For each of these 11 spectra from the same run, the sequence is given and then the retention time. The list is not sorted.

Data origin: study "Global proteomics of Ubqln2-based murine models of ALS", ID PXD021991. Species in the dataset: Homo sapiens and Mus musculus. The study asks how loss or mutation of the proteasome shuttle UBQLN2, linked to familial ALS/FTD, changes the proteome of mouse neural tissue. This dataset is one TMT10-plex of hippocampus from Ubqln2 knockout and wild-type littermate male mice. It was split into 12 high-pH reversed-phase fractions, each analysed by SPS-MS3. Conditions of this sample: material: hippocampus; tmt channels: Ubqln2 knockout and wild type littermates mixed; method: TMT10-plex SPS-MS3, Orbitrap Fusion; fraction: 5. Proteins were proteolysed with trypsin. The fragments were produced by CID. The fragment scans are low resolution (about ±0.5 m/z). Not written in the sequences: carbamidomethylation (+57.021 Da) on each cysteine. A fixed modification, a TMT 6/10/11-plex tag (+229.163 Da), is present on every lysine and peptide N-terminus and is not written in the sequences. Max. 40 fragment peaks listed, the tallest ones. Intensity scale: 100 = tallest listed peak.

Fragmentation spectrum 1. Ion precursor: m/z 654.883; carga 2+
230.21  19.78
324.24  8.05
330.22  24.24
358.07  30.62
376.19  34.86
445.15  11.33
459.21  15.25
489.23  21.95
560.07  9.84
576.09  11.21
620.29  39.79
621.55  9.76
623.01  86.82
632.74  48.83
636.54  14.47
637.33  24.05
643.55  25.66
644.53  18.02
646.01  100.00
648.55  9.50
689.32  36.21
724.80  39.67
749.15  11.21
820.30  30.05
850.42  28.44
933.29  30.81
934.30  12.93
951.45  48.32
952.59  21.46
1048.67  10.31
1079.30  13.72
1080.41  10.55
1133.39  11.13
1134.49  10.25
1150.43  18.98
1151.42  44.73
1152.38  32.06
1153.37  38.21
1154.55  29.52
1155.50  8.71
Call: QTTEMLK, firm
Marked peaks:
a1: 330.22
b1: 358.07
y1: 376.19
b2: 459.21
y2: 489.23
y3: 620.29
prec-H2O^2: 646.01
b4: 689.32
b5: 820.30
y5: 850.42
b6: 933.29
b6+i: 934.30
y6: 951.45
y6+i: 952.59
Retention time: 55.8 min

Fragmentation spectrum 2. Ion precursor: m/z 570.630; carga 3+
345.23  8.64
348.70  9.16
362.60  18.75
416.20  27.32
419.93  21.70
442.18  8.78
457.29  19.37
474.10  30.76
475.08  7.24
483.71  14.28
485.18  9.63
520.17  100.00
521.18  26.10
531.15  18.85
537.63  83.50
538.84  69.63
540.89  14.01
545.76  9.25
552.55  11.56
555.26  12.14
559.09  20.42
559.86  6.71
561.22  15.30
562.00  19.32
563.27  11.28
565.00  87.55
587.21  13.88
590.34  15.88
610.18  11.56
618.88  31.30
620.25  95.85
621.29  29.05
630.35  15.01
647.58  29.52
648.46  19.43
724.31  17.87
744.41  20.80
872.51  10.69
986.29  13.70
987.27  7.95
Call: DELHNQNVDLQR, firm
Marked peaks:
b1: 345.23
b4^2: 362.60
y3: 416.20
b5^2: 419.93
b2: 474.10
b2+i: 475.08
b6^2: 483.71
y4: 531.15
b7^2: 540.89
prec-H2O^3: 565.00
b3: 587.21
b8^2: 590.34
y10^2: 618.88
y5: 630.35
b4: 724.31
y6: 744.41
y7: 872.51
y8: 986.29
y8+i: 987.27
Retention time: 37.2 min

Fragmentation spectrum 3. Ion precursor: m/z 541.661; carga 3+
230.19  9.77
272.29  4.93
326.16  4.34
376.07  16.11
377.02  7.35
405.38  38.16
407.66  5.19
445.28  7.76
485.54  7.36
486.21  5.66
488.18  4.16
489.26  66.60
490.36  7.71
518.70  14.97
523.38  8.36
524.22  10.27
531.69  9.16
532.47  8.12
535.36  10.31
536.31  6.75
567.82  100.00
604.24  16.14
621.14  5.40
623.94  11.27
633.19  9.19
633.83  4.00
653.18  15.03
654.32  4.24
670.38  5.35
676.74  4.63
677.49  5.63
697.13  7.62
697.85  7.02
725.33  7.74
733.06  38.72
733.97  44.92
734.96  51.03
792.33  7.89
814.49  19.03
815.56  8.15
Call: FFERPLDLK, firm
Marked peaks:
y1: 376.07
b4^2: 405.38
y5^2: 407.66
y2: 489.26
y2+i: 490.36
b2: 524.22
b7^2: 567.82
y3: 604.24
y8^2: 623.94
b3: 653.18
b3+i: 654.32
b4-NH3: 792.33
y5: 814.49
y5+i: 815.56
Retention time: 127.7 min

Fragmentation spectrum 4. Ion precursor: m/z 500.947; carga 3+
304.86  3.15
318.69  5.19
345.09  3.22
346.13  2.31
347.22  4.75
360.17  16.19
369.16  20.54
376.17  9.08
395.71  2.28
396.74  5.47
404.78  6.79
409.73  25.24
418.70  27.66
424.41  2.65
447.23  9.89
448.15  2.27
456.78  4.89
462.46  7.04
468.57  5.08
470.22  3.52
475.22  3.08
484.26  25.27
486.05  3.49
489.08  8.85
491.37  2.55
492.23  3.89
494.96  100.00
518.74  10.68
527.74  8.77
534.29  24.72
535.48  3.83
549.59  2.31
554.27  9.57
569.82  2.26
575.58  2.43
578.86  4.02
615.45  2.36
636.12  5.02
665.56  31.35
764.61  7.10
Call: DGPHTVMSAK, firm
Marked peaks:
b1: 345.09
b5-H2O^2: 360.17
b5^2: 369.16
y1: 376.17
b6-H2O^2: 409.73
b6^2: 418.70
y2: 447.23
y2+i: 448.15
b7^2: 484.26
prec-H2O^3: 494.96
b8-H2O^2: 518.74
b8^2: 527.74
y3: 534.29
y3+i: 535.48
b9-H2O^2: 554.27
y9^2: 578.86
y4: 665.56
Retention time: 37.7 min

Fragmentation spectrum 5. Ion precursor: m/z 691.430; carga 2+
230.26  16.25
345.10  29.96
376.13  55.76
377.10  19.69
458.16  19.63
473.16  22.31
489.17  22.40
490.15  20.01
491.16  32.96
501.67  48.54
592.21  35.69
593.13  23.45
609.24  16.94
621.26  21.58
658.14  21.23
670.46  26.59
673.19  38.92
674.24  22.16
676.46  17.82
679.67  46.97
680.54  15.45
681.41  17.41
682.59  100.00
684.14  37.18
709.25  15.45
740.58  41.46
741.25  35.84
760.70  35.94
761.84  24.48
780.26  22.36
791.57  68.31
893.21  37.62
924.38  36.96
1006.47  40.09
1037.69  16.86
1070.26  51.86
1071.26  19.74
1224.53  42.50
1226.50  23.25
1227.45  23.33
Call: DNHLALIK, good
Marked peaks:
b1: 345.10
y1: 376.13
y1+i: 377.10
y2: 489.17
y4: 673.19
y4+i: 674.24
prec-H2O^2: 682.59
b4: 709.25
b5: 780.26
b7: 1006.47
y7: 1037.69
Retention time: 127.2 min

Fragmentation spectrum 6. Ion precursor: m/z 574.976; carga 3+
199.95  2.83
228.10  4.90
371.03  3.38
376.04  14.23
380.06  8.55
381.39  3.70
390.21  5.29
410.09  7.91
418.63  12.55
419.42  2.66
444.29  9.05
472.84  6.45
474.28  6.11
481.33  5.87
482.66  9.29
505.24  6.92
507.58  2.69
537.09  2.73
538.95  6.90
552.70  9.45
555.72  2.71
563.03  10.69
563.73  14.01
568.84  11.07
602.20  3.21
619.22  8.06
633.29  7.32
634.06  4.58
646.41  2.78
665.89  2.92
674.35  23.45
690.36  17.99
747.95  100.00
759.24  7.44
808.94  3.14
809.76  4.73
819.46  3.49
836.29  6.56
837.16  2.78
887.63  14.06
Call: TLDSLQGCNEK, firm
Marked peaks:
y1: 376.04
b5^2: 380.06
y4^2: 390.21
y5^2: 418.63
b2 or b6^2: 444.29
b7^2: 472.84
y6^2: 482.66
y2: 505.24
b8^2: 552.70
prec-H2O^3: 568.84
y3-NH3: 602.20
y3: 619.22
b4: 646.41
b10^2: 674.35
b5: 759.24
y5: 836.29
y5+i: 837.16
b6: 887.63
Retention time: 65.7 min

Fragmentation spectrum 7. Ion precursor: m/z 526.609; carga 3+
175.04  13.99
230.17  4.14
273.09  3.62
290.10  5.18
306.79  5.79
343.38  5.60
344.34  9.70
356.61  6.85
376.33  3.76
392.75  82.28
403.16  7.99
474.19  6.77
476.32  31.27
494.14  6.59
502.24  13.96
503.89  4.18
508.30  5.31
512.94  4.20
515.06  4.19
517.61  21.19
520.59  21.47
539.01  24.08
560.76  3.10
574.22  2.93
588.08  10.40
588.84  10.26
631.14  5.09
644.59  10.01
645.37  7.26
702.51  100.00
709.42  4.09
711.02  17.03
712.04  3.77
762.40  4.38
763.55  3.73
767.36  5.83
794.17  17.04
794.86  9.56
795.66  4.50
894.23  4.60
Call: RPEGDYEVLDR, firm
Marked peaks:
y1: 175.04
y2-NH3: 273.09
y2: 290.10
b3^2: 306.79
b5^2: 392.75
y3: 403.16
b6^2: 474.19
y4: 502.24
prec-H2O^3: 520.59
b7^2: 539.01
y5: 631.14
b9^2: 644.59
b10^2: 702.51
b5-NH3: 767.36
Retention time: 44.5 min

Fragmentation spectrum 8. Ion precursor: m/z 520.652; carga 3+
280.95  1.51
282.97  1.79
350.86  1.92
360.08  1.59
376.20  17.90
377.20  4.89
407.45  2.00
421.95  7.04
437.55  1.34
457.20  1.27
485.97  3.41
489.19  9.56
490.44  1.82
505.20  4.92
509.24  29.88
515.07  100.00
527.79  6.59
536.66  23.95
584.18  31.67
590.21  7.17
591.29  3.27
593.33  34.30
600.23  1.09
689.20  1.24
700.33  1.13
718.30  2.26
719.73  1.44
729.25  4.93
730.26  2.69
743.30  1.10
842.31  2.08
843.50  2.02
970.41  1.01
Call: ELQELQTIK, firm
Marked peaks:
y1: 376.20
y1+i: 377.20
y2: 489.19
b7^2: 536.66
b8-H2O^2: 584.18
y3: 590.21
y3+i: 591.29
b8^2: 593.33
b3: 600.23
y4: 718.30
b4: 729.25
b4+i: 730.26
b5: 842.31
b6: 970.41
Retention time: 106.6 min

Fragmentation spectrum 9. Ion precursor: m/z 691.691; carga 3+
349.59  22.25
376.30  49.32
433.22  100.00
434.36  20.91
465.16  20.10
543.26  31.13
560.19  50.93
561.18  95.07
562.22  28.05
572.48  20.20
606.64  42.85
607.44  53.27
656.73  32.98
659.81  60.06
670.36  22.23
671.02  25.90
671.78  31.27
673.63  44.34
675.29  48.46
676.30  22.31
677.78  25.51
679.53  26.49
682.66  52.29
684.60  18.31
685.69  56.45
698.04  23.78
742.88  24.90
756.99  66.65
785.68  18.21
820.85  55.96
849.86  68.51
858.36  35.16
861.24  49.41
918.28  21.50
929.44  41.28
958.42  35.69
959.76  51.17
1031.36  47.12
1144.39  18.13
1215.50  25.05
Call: QSDWDGIIACHQGK, firm
Marked peaks:
y4^2: 349.59
y1: 376.30
y2: 433.22
y2+i: 434.36
y6^2: 465.16
y3-H2O or b3-NH3: 543.26
b3: 560.19
y3: 561.18
y3+i: 562.22
b8^2 or y13^3: 572.48
y9^2: 606.64
b10-H2O^2: 679.53
prec-H2O^3: 685.69
y4: 698.04
b11^2: 756.99
b12^2: 820.85
y5: 858.36
b5: 861.24
b6: 918.28
y6: 929.44
b7: 1031.36
b8: 1144.39
b9: 1215.50
Retention time: 91.2 min

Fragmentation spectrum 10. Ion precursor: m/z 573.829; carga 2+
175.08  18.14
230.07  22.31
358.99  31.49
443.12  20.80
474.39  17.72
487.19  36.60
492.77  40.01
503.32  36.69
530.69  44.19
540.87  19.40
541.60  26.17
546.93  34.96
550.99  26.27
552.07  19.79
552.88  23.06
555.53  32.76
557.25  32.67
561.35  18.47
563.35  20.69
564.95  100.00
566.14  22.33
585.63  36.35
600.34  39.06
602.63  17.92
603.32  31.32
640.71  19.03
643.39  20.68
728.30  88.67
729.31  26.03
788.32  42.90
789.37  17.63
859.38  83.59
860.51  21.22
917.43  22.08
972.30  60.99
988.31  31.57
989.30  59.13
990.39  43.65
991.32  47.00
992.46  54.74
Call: EQLQMLR, firm
Marked peaks:
y1: 175.08
b1: 358.99
b2: 487.19
y4: 546.93
prec-H2O^2: 564.95
b3: 600.34
y5-NH3: 643.39
b4: 728.30
b4+i: 729.31
y6: 788.32
y6+i: 789.37
b5: 859.38
b5+i: 860.51
b6: 972.30
Retention time: 64.6 min

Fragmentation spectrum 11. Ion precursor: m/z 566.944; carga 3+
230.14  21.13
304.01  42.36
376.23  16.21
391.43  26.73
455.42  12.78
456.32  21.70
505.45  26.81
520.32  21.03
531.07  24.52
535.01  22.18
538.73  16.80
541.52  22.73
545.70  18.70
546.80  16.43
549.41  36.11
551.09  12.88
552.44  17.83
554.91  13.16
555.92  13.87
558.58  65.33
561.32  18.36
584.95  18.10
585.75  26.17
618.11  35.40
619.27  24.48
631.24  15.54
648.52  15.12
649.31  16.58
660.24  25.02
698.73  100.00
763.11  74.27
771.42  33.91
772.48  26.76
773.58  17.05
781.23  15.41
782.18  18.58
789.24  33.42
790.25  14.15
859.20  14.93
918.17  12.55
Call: GM(+15.99)ALYEEEQVER, firm
Marked peaks:
y2: 304.01
b7^2: 520.32
y4: 531.07
y8^2: 541.52
b8^2: 584.95
b4: 618.11
y5: 660.24
b10^2: 698.73
b11^2: 763.11
b5: 781.23
y6: 789.24
y6+i: 790.25
y7: 918.17
Retention time: 50.3 min